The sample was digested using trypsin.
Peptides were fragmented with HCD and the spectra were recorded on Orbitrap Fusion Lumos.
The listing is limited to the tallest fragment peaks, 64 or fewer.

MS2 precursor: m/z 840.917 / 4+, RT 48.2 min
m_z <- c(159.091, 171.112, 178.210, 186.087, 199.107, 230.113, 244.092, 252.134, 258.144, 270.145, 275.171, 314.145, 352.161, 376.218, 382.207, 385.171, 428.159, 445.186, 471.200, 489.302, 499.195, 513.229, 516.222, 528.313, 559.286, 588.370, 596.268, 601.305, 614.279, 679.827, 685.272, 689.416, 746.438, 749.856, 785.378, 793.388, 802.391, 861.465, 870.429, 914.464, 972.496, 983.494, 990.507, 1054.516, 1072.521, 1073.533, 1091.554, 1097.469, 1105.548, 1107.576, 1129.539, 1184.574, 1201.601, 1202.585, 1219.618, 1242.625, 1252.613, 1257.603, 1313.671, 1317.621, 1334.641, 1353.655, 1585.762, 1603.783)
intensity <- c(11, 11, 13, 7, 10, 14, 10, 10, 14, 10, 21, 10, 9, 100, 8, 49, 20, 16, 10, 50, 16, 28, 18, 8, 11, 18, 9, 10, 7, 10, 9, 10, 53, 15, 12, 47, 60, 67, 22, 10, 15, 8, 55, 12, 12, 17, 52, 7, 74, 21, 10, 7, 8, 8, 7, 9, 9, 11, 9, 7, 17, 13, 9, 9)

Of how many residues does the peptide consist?
Its length is 34 residues.

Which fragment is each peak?
275.17 → y2 +QK
376.22 → y3 +T
489.30 → y4 +I
588.37 → y5 +V
689.42 → y6 +T
746.44 → y7 +G
861.47 → y8 +D
990.51 → y9 +E
1091.55 → y10 +T
1219.62 → y11 +Q
1334.64 → y12 +D
1603.78 → y15 +PTA
802.39 → y15++
1201.60 → y25++
445.19 → b5
516.22 → b6 +A
1072.52 → b10
1129.54 → b11 +G
1257.60 → b13 +GA
679.83 → b14++ +T
258.14 → y2-NH3
972.50 → y9-H2O
1202.59 → y11-NH3
601.31 → y11-H2O++
1317.62 → y12-NH3
1585.76 → y15-H2O
793.39 → y15-H2O++
428.16 → b5-NH3
499.20 → b6-NH3
685.27 → b7-NH3
1054.52 → b10-H2O
749.86 → b16-H2O++
870.43 → b19-H2O++
171.11 → internal LG
186.09 → internal NA
199.11 → internal PT
230.11 → internal QT
244.09 → internal DQ
252.13 → internal APT-H2O
270.15 → internal APT
385.17 → internal PTAD
513.23 → internal PTADQ
614.28 → internal PTADQT
159.09 → imm W

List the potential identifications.
GAMNAAWEKLGGATGTLGAPTADQTEDGTVITQK
Confidence: near certain

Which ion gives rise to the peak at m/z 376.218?
m/z 376.218, ion y3, the last 3 residues (TQK), charge 1+.